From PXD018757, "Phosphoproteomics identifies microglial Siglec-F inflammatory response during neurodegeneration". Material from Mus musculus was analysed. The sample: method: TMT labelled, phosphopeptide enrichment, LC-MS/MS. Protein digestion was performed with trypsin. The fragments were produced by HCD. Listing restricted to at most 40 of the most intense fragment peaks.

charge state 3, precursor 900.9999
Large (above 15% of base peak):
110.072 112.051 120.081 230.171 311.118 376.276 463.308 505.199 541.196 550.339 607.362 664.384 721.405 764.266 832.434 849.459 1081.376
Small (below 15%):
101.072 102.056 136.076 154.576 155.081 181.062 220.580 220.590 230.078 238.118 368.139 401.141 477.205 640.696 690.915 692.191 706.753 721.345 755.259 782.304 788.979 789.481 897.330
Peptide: (ac)-MHGHGGYDS(ph)DFS(ph)DDEQGGGSSK(tmt)
Certainty: 0.99
Modifications: acetylation on the N-terminus, phosphorylation on S9, phosphorylation on S12 and a TMT 6/10/11-plex tag on K22
Elemental formula: C101[13C]4H152N29[15N]O48P2S
Calculated mass: 2699.9676 Da
Mass error: +3.8 ppm
Cleavages seen: 12 of 21
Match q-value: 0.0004
From protein: Protein FRA10AC1 homolog (Fra10ac1, Q8BP78)
Position in protein: 1-22
Protein's organism: Mus musculus
Peak labels: y1+ = 376.276, y2+ = 463.308, y3+ = 550.339, y4+ = 607.362, y5+ = 664.384, y6+ = 721.405, y7+ = 849.459, b2+ = 311.118, b3+ = 368.139, b4+ = 505.199, b7+ = 782.304, b8+ = 897.330, y7-NH3+ = 832.434, b10-H3PO4+ = 1081.376, b10-H3PO4++ = 541.196, a4+ = 477.205, Imm-Q = 101.072, Imm-E = 102.056, Imm-H = 110.072, Imm-F = 120.081, Imm-Y = 136.076, intact tag = 230.171